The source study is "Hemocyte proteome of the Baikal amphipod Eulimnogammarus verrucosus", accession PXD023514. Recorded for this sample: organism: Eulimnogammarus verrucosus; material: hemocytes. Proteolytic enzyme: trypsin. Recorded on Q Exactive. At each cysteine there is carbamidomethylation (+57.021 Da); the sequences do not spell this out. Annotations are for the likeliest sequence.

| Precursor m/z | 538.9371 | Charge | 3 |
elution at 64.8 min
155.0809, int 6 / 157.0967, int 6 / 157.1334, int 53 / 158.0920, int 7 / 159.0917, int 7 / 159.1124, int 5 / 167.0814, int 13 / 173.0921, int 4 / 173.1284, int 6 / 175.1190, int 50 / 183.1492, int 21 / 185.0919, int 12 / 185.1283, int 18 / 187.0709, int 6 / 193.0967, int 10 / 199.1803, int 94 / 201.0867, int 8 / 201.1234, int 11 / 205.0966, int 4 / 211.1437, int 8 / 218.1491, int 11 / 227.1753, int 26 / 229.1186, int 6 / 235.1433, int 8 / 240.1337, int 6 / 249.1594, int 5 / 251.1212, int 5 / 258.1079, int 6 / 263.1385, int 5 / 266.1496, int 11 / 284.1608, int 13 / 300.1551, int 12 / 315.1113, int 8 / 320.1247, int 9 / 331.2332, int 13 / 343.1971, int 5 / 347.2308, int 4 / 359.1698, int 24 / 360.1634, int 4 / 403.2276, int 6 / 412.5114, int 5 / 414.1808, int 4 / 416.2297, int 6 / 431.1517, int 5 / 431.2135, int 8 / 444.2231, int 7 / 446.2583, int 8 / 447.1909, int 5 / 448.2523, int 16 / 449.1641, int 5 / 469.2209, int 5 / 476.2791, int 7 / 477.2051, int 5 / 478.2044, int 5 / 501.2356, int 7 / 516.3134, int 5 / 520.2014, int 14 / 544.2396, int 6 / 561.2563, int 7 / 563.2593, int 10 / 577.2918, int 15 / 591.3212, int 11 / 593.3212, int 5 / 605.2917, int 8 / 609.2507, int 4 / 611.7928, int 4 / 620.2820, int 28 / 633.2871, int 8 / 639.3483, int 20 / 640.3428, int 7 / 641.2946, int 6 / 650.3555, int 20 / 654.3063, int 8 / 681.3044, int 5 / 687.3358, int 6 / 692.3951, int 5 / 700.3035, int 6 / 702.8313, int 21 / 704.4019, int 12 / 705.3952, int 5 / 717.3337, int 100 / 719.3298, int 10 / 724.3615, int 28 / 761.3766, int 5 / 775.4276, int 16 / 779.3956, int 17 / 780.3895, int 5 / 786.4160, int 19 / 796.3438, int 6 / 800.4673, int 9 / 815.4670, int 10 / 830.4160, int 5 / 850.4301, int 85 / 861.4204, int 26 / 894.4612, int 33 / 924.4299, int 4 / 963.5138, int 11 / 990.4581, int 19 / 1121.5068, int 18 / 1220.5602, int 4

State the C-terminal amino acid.
Residue: arginine (R).

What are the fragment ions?
175.1190  y1 +R
448.2523  y4 +TAT
577.2918  y5 +E
724.3615  y6 +F
861.4204  y7 +H
431.2135  y7++
990.4581  y8 +E
1121.5068  y9 +M
561.2563  y9++
1220.5602  y10 +V
654.3063  y11++ +S
702.8313  y12++ +P
211.1437  b2 +LP
158.0920  y1-NH3
183.1492  a2
266.1496  int. PSV-H2O
284.1608  int. PSV
447.1909  int. SVME
544.2396  int. PSVME
641.2946  int. PPSVME
681.3044  int. PSVMEH

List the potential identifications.
LPPSVMEHFETATR 99%

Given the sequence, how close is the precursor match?
+1.4 ppm, based on a calculated m/z of 538.9363.

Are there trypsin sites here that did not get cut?
There are none.

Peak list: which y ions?
y1, y4, y5, y6, y7, y8, y9, y10, y11 and y12.

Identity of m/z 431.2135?
m/z 431.2135, ion y7++, the last 7 residues (HFETATR), charge 2+.